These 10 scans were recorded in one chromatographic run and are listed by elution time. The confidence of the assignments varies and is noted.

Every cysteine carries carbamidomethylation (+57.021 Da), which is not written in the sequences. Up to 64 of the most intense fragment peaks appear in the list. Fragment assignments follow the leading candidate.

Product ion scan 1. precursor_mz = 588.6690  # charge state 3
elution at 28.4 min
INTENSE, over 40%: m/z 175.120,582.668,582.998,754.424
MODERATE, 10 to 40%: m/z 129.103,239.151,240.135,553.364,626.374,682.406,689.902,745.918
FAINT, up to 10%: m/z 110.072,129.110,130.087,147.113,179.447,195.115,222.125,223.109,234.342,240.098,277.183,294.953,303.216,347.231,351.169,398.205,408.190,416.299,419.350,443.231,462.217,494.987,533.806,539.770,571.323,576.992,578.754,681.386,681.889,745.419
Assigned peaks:
582.998  prec-NH3+++
754.424  y12++
582.668  prec-H2O+++
175.120  y1
689.902  y11++
239.151  b2-H2O
240.135  b2-NH3
682.406  y5
553.364  y4
745.918  y12-NH3++
681.889  y11-NH3++ iso1
303.216  y2
416.299  y3
681.386  y11-NH3++
533.806  y8++
745.419  y12-H2O++
277.183  y4++
110.072  Imm-H
Top candidate: QKEQALREVEHLKR (confidence 99%)
Calculated monoisotopic mass: 1762.9802 Da
Matched intensity: 73%
Species: Homo sapiens
Measured neutral mass: 1762.985 Da

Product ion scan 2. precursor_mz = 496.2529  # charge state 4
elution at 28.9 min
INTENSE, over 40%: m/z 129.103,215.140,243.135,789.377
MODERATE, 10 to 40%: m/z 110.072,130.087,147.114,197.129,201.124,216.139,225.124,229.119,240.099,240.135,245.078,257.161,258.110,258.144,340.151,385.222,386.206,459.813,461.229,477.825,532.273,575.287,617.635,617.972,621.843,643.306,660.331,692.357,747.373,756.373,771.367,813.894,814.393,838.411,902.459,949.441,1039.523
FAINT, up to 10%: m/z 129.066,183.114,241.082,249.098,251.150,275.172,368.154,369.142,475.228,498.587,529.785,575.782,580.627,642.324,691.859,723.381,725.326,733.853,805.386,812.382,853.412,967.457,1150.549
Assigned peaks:
215.140  a2
129.103  y1-H2O
243.135  b2
789.377  y6
814.393  y13++ iso1
813.894  y13++
660.331  y5
902.459  y7
245.078  internal DE
643.306  y5-NH3
110.072  Imm-H
229.119  internal LD
225.124  b2-H2O
240.099  internal EQ-H2O
258.144  y2-NH3
147.114  y1
1039.523  y8
201.124  internal LD-CO
747.373  y12-H2O++
257.161  y2-H2O
532.273  y4
130.087  y1-NH3
386.206  y3-NH3
575.287  y9-H2O++
771.367  y6-H2O
756.373  y12++
258.110  internal EQ
385.222  y3-H2O
275.172  y2
691.859  y11++
642.324  y5-H2O
251.150  internal HL
805.386  y13-NH3++
580.627  y14+++
575.782  y9-NH3++
1150.549  y9-NH3
Top candidate: IELDESKQHLEQEQQK (confidence 99%)
Calculated monoisotopic mass: 1980.9752 Da
Matched intensity: 68%
Species: Homo sapiens
Measured neutral mass: 1980.982 Da

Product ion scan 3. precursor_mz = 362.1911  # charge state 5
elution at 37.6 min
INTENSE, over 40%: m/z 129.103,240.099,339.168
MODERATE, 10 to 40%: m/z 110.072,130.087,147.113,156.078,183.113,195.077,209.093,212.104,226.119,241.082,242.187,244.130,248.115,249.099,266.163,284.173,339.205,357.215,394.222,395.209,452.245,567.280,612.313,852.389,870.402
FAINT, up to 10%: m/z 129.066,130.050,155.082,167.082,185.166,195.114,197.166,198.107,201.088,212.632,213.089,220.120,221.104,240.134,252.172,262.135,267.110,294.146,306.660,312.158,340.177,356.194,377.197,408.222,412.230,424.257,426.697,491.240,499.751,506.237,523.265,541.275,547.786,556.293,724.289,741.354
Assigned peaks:
129.103  y1-H2O
110.072  Imm-H
241.082  b2
130.087  y1-NH3
266.163  y2-H2O
612.313  y5
147.113  y1
870.402  y7
395.209  y3-NH3
284.173  y2
852.389  y7-H2O
394.222  y3-H2O
357.215  internal IDK
306.660  y5++
523.265  y4-H2O
541.275  y4
556.293  y9++
213.089  a2
499.751  y8++
426.697  y7-H2O++
198.107  y3-NH3++
312.158  a3
741.354  y6
262.135  y4-H2O++
412.230  y3
491.240  y8-NH3++
Top candidate: [-17.0265]-QEVIDKLKEEAEQHK (confidence 99%)
Calculated monoisotopic mass: 1805.9159 Da
Matched intensity: 45%
Species: Homo sapiens
Measured neutral mass: 1805.919 Da

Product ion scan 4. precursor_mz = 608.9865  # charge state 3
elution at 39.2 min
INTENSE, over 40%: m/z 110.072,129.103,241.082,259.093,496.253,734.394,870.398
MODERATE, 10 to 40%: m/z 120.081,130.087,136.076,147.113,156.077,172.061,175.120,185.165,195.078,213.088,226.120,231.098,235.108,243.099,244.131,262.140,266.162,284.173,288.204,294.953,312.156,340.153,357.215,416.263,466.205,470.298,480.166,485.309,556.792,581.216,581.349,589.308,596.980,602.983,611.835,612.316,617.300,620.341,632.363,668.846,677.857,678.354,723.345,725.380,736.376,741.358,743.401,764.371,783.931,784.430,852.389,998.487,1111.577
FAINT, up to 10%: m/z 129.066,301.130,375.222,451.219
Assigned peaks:
129.103  y1-H2O
110.072  Imm-H
241.082  b2-H2O
259.093  b2
870.398  y7
734.394  y12++
231.098  a2
852.389  y7-H2O
612.316  y5
741.358  y6
998.487  y8
340.153  b3-H2O
147.113  y1
678.354  y11++ iso1
677.857  y11++
620.341  y10++
266.162  y2-H2O
244.131  internal DK
130.087  y1-NH3
284.173  y2
357.215  internal IDK
668.846  y11-H2O++
1111.577  y9
602.983  prec-H2O+++
784.430  y13++ iso1
723.345  y6-H2O
470.298  internal IDKL
783.931  y13++
611.835  y10-NH3++
485.309  internal DKLK
466.205  internal AEQH
Top candidate: Q[+0.9840]EVIDKLKEEAEQHK (confidence 99%)
Calculated monoisotopic mass: 1823.9265 Da
Matched intensity: 60%
Species: Homo sapiens
Measured neutral mass: 1823.938 Da

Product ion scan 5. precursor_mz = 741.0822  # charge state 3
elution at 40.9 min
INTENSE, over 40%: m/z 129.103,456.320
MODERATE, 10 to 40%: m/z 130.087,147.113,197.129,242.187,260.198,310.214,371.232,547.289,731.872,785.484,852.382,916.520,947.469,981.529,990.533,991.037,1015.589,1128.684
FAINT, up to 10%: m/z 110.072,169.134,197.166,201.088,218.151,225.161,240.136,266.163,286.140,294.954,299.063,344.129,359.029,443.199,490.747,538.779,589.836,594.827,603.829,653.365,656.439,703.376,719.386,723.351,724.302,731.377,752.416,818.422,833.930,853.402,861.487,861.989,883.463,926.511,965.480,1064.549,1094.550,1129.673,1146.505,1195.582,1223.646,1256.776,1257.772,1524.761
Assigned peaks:
129.103  y1-H2O
456.320  y4
242.187  b2
260.198  y2
1015.589  y9
916.520  y8
1128.684  y10
197.129  internal VP
147.113  y1
991.037  y17++ iso1
547.289  b9++
371.232  b3
785.484  y7
310.214  internal PVL
947.469  b8-H2O
990.533  y17++
981.529  b17++
130.087  y1-NH3
169.134  internal VP-CO
965.480  b8
653.365  b11++
656.439  y6
603.829  b10++
266.163  internal HK
883.463  b15++
110.072  Imm-H
225.161  b2-NH3
594.827  b10-H2O++
538.779  b9-NH3++
1257.772  y11 iso1
201.088  internal EA
861.487  y15++
833.930  b14++
1256.776  y11
Top candidate: LKEEAEQHKIVMETVPVLK (confidence 99%)
Calculated monoisotopic mass: 2220.2188 Da
Matched intensity: 75%
Species: Homo sapiens
Measured neutral mass: 2220.225 Da

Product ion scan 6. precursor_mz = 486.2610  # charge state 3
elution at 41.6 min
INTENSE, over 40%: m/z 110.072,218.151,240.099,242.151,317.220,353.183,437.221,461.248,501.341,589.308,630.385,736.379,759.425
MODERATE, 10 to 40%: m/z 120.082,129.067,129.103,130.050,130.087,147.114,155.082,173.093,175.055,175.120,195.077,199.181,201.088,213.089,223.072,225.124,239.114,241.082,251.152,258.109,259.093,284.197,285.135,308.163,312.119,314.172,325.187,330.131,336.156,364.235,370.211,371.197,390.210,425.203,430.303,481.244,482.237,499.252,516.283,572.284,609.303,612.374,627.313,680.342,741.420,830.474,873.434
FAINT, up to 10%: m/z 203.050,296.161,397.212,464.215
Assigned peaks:
240.099  b2-H2O
353.183  b3-H2O
630.385  y6
218.151  y2
242.151  internal QL
501.341  y5
317.220  y3
759.425  y7
129.103  y1-H2O
241.082  b2-NH3
147.114  y1
481.244  b4-H2O
201.088  internal AE
370.211  internal QLQ
258.109  b2
430.303  y4
130.087  y1-NH3
830.474  y8
609.303  b5-H2O
499.252  b4
314.172  internal EAL
312.119  internal AEE-H2O
259.093  internal EE
371.197  b3
612.374  y6-H2O
741.420  y7-H2O
627.313  b5
330.131  internal AEE
173.093  internal AE-CO
284.197  internal ALV
680.342  b6-H2O
296.161  internal EAL-H2O
Top candidate: Q[+0.9840]QLQQAEEALVAK (confidence 50%) / QQ[+0.9840]LQQAEEALVAK (confidence 40%) / QQLQ[+0.9840]QAEEALVAK (confidence 5%)
Species: Homo sapiens
Measured neutral mass: 1455.761 Da

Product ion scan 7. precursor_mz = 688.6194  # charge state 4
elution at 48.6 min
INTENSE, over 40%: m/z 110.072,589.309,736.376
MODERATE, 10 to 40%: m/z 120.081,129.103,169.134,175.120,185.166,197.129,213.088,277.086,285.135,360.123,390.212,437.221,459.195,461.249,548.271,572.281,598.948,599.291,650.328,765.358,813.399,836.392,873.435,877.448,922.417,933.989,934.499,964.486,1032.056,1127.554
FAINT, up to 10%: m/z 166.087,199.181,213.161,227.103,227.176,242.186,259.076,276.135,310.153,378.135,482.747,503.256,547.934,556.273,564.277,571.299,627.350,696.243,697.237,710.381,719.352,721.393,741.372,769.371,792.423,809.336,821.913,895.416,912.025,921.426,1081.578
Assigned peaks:
1032.056  y18++
650.328  y5
185.166  a2
836.392  y7
175.120  y1
572.281  b5-H2O
934.499  y16++ iso1
360.123  internal M[+15.9949]ET-H2O
765.358  y6
120.081  Imm-F
1127.554  y9
877.448  y15++
964.486  y8
933.989  y16++
813.399  y14++
769.371  y13-NH3++
378.135  internal M[+15.9949]ET
213.161  b2
721.393  y19+++
1081.578  y19++
564.277  y9++
482.747  y8++
503.256  y4
Top candidate: IVM[+15.9949]ETVPVLKAQADIYKADFQAER (confidence 99%)
Calculated monoisotopic mass: 2750.4313 Da
Matched intensity: 37%
Species: Homo sapiens
Measured neutral mass: 2750.448 Da

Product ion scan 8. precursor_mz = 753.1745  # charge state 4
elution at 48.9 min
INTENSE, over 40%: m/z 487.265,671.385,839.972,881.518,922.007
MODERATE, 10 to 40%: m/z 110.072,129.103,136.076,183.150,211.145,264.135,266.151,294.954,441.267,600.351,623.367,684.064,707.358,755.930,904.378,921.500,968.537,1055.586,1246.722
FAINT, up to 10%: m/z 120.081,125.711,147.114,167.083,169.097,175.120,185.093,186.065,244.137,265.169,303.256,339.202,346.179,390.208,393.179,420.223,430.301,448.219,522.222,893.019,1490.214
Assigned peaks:
487.265  y4
881.518  y8
671.385  y6
839.972  b16++
136.076  Imm-Y
755.930  b14++
1055.586  y10
600.351  y5
211.145  internal PL
183.150  internal PL-CO
266.151  internal PPA
921.500  b17++
441.267  y8++
110.072  Imm-H
623.367  b11++
968.537  y9
175.120  y1
167.083  internal SP-H2O
185.093  internal SP
169.097  internal AP
390.208  y3
244.137  y4++
Top candidate: KRHVEVSQAPLPPAPAYLSSPLALPSQR (confidence 90%)
Calculated monoisotopic mass: 3008.6560 Da
Matched intensity: 67%
Species: Homo sapiens
Measured neutral mass: 3008.669 Da

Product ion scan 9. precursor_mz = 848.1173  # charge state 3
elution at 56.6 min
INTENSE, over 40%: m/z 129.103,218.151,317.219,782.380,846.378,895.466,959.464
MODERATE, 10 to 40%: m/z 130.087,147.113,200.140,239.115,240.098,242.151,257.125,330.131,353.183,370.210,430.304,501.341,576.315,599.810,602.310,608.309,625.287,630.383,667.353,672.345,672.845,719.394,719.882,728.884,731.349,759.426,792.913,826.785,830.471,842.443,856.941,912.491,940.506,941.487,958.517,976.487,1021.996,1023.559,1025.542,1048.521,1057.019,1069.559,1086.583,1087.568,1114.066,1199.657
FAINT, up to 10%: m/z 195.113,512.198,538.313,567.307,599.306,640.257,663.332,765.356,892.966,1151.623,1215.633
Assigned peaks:
846.378  b7
782.380  b7-CH4SO
959.464  b8
129.103  y1-H2O
218.151  y2
895.466  b8-CH4SO
317.219  y3
1023.559  b9-CH4SO
1086.583  y10
1087.568  b9
830.471  y8
1199.657  y11
1069.559  b9-H2O
731.349  b6
826.785  prec-CH4SO+++
958.517  y9
147.113  y1
759.426  y7
1057.019  b18++
941.487  y9-NH3
667.353  b6-CH4SO
501.341  y5
630.383  y6
602.310  b5
130.087  y1-NH3
430.304  y4
370.210  internal QQL
728.884  b12++
719.882  b12-H2O++
842.443  prec-NH3+++
330.131  internal AEE
257.125  internal QQ
856.941  b14++
200.140  y2-H2O
719.394  y13-H2O++
608.309  b10++
940.506  y9-H2O
242.151  internal QL
792.913  b13++
672.845  b11++ iso1
672.345  b11++
1048.521  b18-NH3++
599.306  b10-H2O++
538.313  b5-CH4SO
1151.623  b10-CH4SO
663.332  b11-H2O++
Top candidate: RGM[+15.9949]QLEDLKQQLQQAEEALVAK (confidence 99%)
Calculated monoisotopic mass: 2541.3221 Da
Matched intensity: 85%
Species: Homo sapiens
Measured neutral mass: 2541.330 Da

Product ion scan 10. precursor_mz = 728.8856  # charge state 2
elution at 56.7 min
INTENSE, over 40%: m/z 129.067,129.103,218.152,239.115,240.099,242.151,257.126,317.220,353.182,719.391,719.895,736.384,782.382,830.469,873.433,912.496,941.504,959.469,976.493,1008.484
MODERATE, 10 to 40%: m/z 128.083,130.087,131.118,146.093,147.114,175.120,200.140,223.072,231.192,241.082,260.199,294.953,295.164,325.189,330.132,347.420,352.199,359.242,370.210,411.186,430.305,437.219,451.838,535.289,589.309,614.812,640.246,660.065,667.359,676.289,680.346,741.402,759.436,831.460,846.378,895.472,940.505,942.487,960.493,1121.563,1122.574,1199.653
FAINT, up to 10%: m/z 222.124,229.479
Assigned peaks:
240.099  b2-NH3
218.152  y2
353.182  b3-NH3
129.103  y1-H2O
719.895  prec-H2O++ iso1
830.469  y8
239.115  b2-H2O
941.504  y9-NH3
1008.484  b9-H2O
257.126  b2
317.220  y3
719.391  prec-H2O++
242.151  internal QL
352.199  b3-H2O
1122.574  b10-H2O iso1
759.436  y7
130.087  y1-NH3
370.210  b3
1121.563  b10-H2O
940.505  y9-H2O
147.114  y1
680.346  b6-NH3
535.289  y10-NH3++
200.140  y2-H2O
430.305  y4
330.132  internal AEE
Top candidate: QQLQQAEEALVAK selected as M+1 (confidence 70%) / QQLQ[+0.9840]QAEEALVAK (confidence 15%) / other (confidence 15%)
Species: Homo sapiens
Measured neutral mass: 1455.757 Da (M+1 peak)

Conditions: Origin (species): Homo sapiens. Protease: trypsin. Fragmentation: HCD.